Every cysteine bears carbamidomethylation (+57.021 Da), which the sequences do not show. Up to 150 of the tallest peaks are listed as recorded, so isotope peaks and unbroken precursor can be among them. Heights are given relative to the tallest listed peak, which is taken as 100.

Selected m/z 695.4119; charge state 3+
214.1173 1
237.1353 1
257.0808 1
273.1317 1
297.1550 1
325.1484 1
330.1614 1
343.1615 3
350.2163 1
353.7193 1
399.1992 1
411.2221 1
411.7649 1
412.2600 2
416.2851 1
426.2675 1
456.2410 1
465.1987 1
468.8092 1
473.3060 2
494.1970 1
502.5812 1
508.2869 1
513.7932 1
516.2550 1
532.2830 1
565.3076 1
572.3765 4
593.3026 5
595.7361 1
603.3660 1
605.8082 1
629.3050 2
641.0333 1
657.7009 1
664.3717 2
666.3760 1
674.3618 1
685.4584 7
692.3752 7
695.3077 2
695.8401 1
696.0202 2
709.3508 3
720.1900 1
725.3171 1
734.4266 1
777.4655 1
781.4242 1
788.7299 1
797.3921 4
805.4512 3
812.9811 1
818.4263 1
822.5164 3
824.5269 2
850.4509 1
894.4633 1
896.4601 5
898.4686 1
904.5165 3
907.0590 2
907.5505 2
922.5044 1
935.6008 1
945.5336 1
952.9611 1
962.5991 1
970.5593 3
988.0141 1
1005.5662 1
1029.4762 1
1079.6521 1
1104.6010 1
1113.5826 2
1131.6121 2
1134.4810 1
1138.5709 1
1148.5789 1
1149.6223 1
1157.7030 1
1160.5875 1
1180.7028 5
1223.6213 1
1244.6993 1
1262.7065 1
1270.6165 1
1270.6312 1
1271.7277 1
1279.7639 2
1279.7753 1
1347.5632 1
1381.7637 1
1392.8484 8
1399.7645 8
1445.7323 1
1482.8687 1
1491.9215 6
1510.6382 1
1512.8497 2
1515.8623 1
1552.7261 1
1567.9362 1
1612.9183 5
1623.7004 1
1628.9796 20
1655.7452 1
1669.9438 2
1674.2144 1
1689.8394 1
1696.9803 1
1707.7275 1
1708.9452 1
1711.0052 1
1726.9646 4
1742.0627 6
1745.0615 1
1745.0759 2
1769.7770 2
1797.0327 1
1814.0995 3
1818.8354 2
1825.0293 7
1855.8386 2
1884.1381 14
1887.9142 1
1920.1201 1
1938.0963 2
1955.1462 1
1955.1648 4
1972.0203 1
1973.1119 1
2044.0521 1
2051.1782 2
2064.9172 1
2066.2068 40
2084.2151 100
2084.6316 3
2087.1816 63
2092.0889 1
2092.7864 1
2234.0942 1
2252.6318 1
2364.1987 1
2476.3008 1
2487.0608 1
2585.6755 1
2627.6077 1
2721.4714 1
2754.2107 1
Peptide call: EAAAIHVLVTGSLHLVGGVLK
Confidence in the match: 99%
Next best: none found
Mods: none | Molecular formula: C95H162N26O26 | Monoisotopic mass: 2083.2154 Da | Matched intensity: 51% | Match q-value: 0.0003 | Protein's organism: Mus musculus
Fragment ions: 214.1173 (int. AAA); 297.1550 (b6^2); 325.1484 (b4-H2O); 343.1615 (b4); 350.2163 (int. IHV); 411.7649 (y8^2); 416.2851 (y4); 456.2410 (b5); 473.3060 (y5); 565.3076 (a6); 572.3765 (y6); 593.3026 (b6); 664.3717 (a7); 674.3618 (b7-H2O); 685.4584 (y7); 692.3752 (b7); 805.4512 (b8); 822.5164 (y8); 904.5165 (b9); 907.0590 (y18^2); 935.6008 (y9); 1005.5662 (b10); 1079.6521 (y11); 1131.6121 (b12-H2O); 1149.6223 (b12); 1180.7028 (y12); 1244.6993 (b13-H2O); 1262.7065 (b13); 1279.7753 (y13); 1381.7637 (b14-H2O); 1392.8484 (y14); 1399.7645 (b14); 1491.9215 (y15); 1512.8497 (b15); 1628.9796 (y16); 1742.0627 (y17); 1797.0327 (a19); 1825.0293 (b19); 1884.1381 (y19); 1938.0963 (b20); 1955.1648 (y20); 2084.2151 (p)

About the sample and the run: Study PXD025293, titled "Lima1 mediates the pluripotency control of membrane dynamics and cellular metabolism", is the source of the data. The sample was obtained from Mus musculus. Recorded for this sample: treatment: proximity-dependent biotinylation of Lima1 interactors; extract: anti-biotin antibody enrichment of biotinylated peptides. Digestion enzyme: trypsin. Acquired on timsTOF Pro. Multiply charged fragments may be listed at their singly charged m/z, since the data were charge-deconvoluted.